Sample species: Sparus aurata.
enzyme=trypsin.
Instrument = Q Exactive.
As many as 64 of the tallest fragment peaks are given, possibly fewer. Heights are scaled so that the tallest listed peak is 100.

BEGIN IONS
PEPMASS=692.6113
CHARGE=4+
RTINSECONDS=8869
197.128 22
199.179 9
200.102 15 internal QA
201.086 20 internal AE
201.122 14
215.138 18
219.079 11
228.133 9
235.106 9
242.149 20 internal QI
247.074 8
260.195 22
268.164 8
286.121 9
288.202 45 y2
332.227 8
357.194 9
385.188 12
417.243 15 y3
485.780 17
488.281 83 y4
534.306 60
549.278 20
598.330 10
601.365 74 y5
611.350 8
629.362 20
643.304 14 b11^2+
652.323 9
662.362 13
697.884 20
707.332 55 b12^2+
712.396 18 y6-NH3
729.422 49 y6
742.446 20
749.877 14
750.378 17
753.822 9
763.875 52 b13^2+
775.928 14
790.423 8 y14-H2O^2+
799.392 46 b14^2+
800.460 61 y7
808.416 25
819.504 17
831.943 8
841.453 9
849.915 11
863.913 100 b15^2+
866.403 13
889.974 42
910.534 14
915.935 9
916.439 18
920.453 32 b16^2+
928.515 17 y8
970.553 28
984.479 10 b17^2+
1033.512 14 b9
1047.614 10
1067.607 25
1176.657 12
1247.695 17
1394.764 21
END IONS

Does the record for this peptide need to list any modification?
No, there is none to report.

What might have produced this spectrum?
KLEGDFTEIHDQIAELQAQIAELR 99%

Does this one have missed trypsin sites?
No cut occurred after K1, so the count is 1.

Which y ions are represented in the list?
y2, y3, y4, y5, y6, y7 and y8.